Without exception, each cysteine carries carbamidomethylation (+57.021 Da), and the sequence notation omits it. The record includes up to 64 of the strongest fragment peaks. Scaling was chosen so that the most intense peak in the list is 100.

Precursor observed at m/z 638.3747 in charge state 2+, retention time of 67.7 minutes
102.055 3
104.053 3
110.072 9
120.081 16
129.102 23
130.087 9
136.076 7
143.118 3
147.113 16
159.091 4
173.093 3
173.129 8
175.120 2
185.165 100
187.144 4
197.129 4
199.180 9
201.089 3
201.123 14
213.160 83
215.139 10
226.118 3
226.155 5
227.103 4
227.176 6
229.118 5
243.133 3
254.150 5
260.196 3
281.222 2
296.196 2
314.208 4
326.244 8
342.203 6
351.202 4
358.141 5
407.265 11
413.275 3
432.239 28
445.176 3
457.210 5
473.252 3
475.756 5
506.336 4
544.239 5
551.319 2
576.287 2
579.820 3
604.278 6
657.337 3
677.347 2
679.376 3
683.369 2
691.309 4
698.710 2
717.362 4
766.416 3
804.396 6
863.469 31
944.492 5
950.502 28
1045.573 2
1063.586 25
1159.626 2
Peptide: VLLSPEMVFIK (99%)
Chemical formula: C61H102N12O15S; Error: +3.1 ppm; Bond coverage: 8 of 10; From protein: Protein-lysine N-methyltransferase SMYD4 (PSYICH_LOCUS655, A0A9P0G4S8); Protein positions: 274-284; Organism: Psylliodes chrysocephalus; Order taken from the database: V1-L2, E6-M7
Matched peaks:
ion	m/z
y1	147.113
y2	260.196
y3	407.265
y4	506.336
y6	766.416
y7	863.469
y7++	432.239
y8	950.502
y8++	475.756
y9	1063.586
b2	213.160
b3	326.244
b4	413.275
y1-H2O	129.102
y1-NH3	130.087
y9-H2O	1045.573
a2	185.165
int LS-CO	173.129
int LL-CO	199.180
int LS	201.123
int PE	227.103
int LL	227.176
int LLS-H2O	296.196
int LLS	314.208
int PEM	358.141
int SPEM	445.176
int PEMV	457.210
int PEMVF	604.278
int PEMVFI	717.362
imm E	102.055
imm M	104.053
imm F	120.081

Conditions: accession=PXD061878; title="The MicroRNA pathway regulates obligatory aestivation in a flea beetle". The biological source of the sample is Psylliodes chrysocephalus. Sample conditions: material: whole body, adult females (pool of 4). The sample was digested using trypsin. For these measurements the instrument was Q Exactive and fragmentation was done by HCD.